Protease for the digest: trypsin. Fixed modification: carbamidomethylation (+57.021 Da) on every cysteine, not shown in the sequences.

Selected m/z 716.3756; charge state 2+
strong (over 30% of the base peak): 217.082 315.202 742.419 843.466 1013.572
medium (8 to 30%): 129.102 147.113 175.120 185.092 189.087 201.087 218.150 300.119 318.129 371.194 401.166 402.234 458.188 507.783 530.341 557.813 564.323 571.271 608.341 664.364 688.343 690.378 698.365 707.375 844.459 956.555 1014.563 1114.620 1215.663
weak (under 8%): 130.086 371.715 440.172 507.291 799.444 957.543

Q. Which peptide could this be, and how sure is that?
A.
  SETTGLTPDQVKR	near certain, 99%

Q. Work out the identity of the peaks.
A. 175.120 [y1]; 189.087 [a2]; 217.082 [b2]; 300.119 [b3-H2O]; 318.129 [b3]; 371.715 [y6^2]; 401.166 [b4-H2O]; 458.188 [b5-H2O]; 507.291 [y9^2]; 530.341 [y4]; 557.813 [y10^2]; 571.271 [b6-H2O]; 608.341 [y11^2]; 707.375 [parent-H2O^2]; 742.419 [y6]; 843.466 [y7]; 956.555 [y8]; 1013.572 [y9]; 1114.620 [y10]; 1215.663 [y11]

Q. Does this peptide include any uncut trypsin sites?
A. 1 missed: after K12.